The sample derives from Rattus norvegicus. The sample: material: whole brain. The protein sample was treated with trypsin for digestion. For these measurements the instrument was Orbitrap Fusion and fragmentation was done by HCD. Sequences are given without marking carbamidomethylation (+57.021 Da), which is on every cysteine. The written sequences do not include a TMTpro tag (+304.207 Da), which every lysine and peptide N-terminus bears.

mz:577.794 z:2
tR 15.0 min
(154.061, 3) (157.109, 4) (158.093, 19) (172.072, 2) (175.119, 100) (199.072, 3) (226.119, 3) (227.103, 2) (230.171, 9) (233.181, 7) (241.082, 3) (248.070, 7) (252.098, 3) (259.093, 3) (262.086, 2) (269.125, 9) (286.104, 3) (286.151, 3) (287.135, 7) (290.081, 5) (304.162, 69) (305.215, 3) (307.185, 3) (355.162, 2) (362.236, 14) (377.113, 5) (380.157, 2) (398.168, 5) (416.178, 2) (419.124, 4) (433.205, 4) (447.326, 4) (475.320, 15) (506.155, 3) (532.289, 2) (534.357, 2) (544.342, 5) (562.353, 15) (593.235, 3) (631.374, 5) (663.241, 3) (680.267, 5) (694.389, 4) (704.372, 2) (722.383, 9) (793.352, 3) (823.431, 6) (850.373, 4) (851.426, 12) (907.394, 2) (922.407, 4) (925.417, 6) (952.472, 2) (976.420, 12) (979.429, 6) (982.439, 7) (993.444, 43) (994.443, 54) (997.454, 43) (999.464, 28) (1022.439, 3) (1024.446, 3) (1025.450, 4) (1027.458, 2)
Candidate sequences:
1. GLSCEER | 99%
Mods: only the fixed ones; Chemical formula: C40[13C]7H80N12[15N]2O17S; Calculated monoisotopic mass: 1153.5722 Da; Neutral mass: 1153.573 Da; Order not fixed by the main ion series: none
Fragment ions:
157.11 → y1-H2O
158.09 → y1-NH3
175.12 → y1
241.08 → internal EE-H2O
248.07 → internal SC
259.09 → internal EE
262.09 → internal CE-CO
286.15 → y2-H2O
287.14 → y2-NH3
290.08 → internal CE
304.16 → y2
305.22 → intact tag
362.24 → b1
377.11 → internal SCE
416.18 → y3-NH3
419.12 → internal CEE
433.21 → y3
447.33 → a2
475.32 → b2
506.16 → internal SCEE
534.36 → a3
544.34 → b3-H2O
562.35 → b3
593.24 → y4
663.24 → y5-NH3
680.27 → y5
694.39 → a4
704.37 → b4-H2O
722.38 → b4
793.35 → y6
823.43 → a5
851.43 → b5